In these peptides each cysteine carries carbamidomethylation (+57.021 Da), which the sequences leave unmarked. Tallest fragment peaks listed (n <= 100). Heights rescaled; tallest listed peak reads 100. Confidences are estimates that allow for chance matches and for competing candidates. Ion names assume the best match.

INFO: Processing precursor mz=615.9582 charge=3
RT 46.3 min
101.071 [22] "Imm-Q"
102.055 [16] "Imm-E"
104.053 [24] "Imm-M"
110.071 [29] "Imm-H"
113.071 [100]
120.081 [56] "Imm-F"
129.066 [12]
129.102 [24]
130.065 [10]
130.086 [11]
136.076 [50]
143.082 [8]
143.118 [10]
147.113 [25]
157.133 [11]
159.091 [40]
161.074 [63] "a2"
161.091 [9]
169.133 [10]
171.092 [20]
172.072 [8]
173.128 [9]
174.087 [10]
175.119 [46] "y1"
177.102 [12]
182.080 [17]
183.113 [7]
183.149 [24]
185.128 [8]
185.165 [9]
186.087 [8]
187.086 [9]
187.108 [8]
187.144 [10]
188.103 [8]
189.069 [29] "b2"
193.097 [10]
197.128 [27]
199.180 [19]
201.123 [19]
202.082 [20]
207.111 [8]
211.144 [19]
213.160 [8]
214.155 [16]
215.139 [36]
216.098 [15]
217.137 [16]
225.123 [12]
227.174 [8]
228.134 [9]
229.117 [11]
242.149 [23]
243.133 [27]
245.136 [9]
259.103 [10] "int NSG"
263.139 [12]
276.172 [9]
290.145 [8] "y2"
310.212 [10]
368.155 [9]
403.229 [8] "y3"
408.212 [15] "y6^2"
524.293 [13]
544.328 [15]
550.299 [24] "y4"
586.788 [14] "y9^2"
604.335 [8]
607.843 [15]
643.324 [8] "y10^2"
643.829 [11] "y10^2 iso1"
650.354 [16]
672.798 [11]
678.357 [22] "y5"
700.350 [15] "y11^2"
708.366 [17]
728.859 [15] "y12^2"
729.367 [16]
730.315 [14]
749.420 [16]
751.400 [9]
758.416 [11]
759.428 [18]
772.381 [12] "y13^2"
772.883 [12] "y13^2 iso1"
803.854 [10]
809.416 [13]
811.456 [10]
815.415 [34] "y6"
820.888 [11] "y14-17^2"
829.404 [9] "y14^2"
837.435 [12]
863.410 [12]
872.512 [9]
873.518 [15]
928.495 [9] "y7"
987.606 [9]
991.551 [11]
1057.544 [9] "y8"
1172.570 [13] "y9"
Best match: GMNSGNLDEIHQFLDR (prob. 99%)
Theoretical neutral mass: 1844.8475 Da
Mass error: +2.8 ppm
Explained intensity: 33%
Bond coverage: 14 of 15
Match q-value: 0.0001

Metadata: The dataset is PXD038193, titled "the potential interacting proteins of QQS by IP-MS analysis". Sampled organism(s): Arabidopsis thaliana. Sample conditions: material: anthers; time: flower stage 12-15; genotype: wild type; extract: anti-FLAG immunoprecipitation. The digesting enzyme was trypsin. The instrument was LTQ, and the fragmentation method was HCD.